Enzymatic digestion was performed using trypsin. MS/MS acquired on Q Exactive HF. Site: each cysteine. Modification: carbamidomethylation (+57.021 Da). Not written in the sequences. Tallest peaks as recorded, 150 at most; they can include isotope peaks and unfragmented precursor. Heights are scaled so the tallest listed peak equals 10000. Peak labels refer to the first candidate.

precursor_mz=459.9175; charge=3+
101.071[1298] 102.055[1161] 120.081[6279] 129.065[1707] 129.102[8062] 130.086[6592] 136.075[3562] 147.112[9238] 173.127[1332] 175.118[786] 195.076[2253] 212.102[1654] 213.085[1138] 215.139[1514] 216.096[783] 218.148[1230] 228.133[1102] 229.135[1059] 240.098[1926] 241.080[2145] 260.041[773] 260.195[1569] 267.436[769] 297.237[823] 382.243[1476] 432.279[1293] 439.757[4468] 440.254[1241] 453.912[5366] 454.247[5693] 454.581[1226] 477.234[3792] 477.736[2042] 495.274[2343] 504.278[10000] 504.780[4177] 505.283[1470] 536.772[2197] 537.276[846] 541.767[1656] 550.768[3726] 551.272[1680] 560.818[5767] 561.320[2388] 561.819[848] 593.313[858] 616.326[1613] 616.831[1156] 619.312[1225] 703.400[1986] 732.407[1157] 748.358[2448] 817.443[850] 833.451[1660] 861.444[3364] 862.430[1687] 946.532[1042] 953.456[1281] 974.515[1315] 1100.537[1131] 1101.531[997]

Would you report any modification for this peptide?
No modifications to list.

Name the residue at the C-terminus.
That is lysine (K).

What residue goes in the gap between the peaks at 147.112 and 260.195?
The observed gap, 113.083, agrees with the residue mass of leucine or isoleucine (L/I), 113.084.

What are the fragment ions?
147.112 [y1 +K], 260.195 [y2 +L], 382.243 [y6^2], 439.757 [y7^2 +D], 504.278 [y8^2 +E], 560.818 [y9^2 +I], 129.102 [y1-H2O], 130.086 [y1-NH3], 495.274 [y8-H2O^2], 240.098 [b2-H2O], 241.080 [b2-NH3], 953.456 [b8-H2O], 477.234 [b8-H2O^2], 1100.537 [b9-H2O], 550.768 [b9-H2O^2], 101.071 [a1], 453.912 [precursor-H2O^3], 102.055 [imm E], 120.081 [imm F], 454.247 [precursor-H2O^3 isotope], 454.581 [precursor-H2O^3 2nd isotope], 477.736 [b8-H2O^2 isotope], 504.780 [y8^2 isotope], 505.283 [y8^2 2nd isotope], 551.272 [b9-H2O^2 isotope], 561.320 [y9^2 isotope], 561.819 [y9^2 2nd isotope], 1101.531 [b9-H2O isotope]

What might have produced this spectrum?
#1 QEIEDRISFLK [99%]